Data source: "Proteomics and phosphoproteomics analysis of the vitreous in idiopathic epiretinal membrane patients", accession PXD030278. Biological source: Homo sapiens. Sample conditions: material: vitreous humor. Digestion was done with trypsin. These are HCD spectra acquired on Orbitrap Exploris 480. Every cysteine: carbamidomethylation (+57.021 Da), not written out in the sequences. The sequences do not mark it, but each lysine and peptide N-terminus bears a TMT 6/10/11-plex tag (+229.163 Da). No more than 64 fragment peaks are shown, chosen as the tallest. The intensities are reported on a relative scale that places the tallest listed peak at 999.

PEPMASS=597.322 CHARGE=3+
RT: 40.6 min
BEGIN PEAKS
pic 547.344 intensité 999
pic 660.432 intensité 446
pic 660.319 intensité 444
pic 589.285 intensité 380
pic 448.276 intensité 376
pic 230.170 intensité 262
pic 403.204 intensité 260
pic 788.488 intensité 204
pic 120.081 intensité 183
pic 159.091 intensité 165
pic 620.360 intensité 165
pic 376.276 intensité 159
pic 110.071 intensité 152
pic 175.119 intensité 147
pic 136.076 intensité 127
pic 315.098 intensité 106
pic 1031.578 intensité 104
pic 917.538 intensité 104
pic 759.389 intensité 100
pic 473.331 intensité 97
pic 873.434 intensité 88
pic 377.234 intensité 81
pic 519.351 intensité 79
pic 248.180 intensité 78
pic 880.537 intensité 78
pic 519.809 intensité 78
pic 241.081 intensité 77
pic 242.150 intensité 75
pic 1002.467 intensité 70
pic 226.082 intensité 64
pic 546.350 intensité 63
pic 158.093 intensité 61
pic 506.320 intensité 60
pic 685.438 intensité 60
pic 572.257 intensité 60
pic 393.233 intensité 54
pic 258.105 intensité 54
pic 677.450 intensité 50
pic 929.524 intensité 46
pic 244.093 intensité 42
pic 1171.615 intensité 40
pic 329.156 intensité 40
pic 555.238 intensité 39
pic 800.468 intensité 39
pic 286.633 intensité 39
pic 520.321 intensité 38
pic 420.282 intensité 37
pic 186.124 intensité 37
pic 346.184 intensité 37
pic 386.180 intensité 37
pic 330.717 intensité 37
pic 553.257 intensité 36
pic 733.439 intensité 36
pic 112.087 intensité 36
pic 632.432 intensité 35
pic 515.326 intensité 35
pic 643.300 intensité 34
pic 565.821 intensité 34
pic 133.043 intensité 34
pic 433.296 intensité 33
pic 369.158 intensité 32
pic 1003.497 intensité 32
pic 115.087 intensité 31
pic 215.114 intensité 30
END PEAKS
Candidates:
- FAVLQENVAWGNGR | confident
Mods: only the fixed ones | Formula: C78[13C]4H125N22[15N]O22 | Matched intensity: 72% | Cleavages seen: 12 of 13 | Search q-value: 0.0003 | From protein: IgGFc-binding protein (FCGBP, Q9Y6R7) | Organism: Homo sapiens
Peaks accounted for: 112.087 is immonium R-NH3 | 120.081 is immonium F | 158.093 is y1-NH3 | 159.091 is immonium W | 175.119 is y1 | 215.114 is y2-NH3 | 226.082 is int EN-H2O | 230.170 is intact tag | 242.150 is int LQ | 244.093 is int EN | 286.633 is y5-NH3^2+ | 329.156 is y3-NH3 | 346.184 is y3 | 377.234 is b1 | 386.180 is y4-NH3 | 403.204 is y4 | 420.282 is a2 | 448.276 is b2 | 519.351 is a3 | 547.344 is b3 | 572.257 is y5-NH3 | 589.285 is y5 | 632.432 is a4 | 643.300 is y6-NH3 | 660.319 is y6 | 660.432 is b4 | 759.389 is y7 | 788.488 is b5 | 873.434 is y8 | 917.538 is b6 | 1002.467 is y9 | 1031.578 is b7